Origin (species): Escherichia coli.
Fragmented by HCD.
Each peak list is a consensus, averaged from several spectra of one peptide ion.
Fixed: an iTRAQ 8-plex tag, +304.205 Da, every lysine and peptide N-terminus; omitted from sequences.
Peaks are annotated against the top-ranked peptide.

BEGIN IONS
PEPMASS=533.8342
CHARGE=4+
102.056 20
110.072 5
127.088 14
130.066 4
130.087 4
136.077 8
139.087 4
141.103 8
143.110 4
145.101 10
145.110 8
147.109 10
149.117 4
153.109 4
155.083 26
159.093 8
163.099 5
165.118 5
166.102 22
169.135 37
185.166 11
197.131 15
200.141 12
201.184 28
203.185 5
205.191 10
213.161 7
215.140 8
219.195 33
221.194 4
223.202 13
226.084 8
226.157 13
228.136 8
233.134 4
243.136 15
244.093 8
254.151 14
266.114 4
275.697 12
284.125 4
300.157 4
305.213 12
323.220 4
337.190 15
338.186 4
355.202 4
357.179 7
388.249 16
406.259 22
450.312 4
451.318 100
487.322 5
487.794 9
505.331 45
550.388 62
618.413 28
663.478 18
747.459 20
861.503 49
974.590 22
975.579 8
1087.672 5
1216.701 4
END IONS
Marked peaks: 451.32 -> y1 | 550.39 -> y2 | 275.70 -> y2++ | 663.48 -> y3 | 406.26 -> b1 | 505.33 -> b2 | 618.41 -> b3 | 747.46 -> b4 | 861.50 -> b5 | 974.59 -> b6 | 1087.67 -> b7 | 1216.70 -> b8 | 487.32 -> b2-H2O | 127.09 -> internal-GP-CO | 155.08 -> internal-GP | 169.14 -> internal-PV-CO | 185.17 -> internal-VL-CO | 197.13 -> internal-PV | 200.14 -> internal-NI-CO | 213.16 -> internal-VL | 215.14 -> internal-LE-CO | 226.08 -> internal-EN-H2O | 228.14 -> internal-NI | 243.14 -> internal-LE | 244.09 -> internal-EN | 254.15 -> internal-GPV | 266.11 -> internal-EGP-H2O | 284.13 -> internal-EGP | 300.16 -> internal-IEG | 357.18 -> internal-LEN | 102.06 -> immonium E | 305.21 -> cleaved tag | 975.58 -> b6 iso1
Proposed peptide: TVLENIIEGPVIVK
Probability correct: 0.99
Lower-ranked matches: none found
Mods: only the fixed ones | Matched intensity: 69% | Bond coverage: 11 of 13 | Species: Escherichia coli | Stretches of unproven order: G9-V11